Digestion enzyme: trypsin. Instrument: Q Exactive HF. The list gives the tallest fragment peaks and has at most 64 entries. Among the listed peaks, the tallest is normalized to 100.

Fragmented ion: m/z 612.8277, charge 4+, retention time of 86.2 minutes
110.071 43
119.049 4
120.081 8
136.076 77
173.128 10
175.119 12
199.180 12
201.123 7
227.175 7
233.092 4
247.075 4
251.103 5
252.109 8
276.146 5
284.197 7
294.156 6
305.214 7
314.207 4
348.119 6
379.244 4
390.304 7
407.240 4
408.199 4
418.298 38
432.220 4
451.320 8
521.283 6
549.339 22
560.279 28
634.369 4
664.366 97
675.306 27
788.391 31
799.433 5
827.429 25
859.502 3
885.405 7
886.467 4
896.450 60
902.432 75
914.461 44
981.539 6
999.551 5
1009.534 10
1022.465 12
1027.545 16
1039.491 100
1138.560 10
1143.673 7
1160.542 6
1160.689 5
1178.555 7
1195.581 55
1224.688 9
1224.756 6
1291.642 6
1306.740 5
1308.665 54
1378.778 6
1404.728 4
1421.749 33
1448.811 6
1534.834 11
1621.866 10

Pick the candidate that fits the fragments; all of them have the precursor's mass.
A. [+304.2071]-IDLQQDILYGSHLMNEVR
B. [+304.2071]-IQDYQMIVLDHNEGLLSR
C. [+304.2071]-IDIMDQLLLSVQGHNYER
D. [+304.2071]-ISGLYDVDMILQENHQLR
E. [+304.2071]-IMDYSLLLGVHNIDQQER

Answer: E, [+304.2071]-IMDYSLLLGVHNIDQQER.

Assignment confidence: 99%
Annotated peaks: Imm-H 110.071, Imm-Y 136.076, internal SL-CO 173.128, y(1) 175.119, internal LL-CO 199.180, internal SL 201.123, internal LL 227.175, internal YS-H2O 233.092, internal MD 247.075, internal YS 251.103, internal HN 252.109, internal LLG 284.197, internal GVH 294.156, cleaved tag 305.214, internal SLL 314.207, a(1) 390.304, internal LGVH 407.240, internal GVHN 408.199, b(1) 418.298, y(3) 432.220, b(2) 549.339, y(4) 560.279, b(3) 664.366, y(5) 675.306, y(6) 788.391, a(4) 799.433, b(4) 827.429, y(7)-NH3 885.405, a(5) 886.467, b(5)-H2O 896.450, y(7) 902.432, b(5) 914.461, a(6) 999.551, b(6)-H2O 1009.534, y(8)-NH3 1022.465, b(6) 1027.545, y(8) 1039.491, y(9) 1138.560, y(10)-NH3 1178.555, y(10) 1195.581, y(11)-NH3 1291.642, y(11) 1308.665, y(12)-NH3 1404.728, y(12) 1421.749, y(13) 1534.834, y(14) 1621.866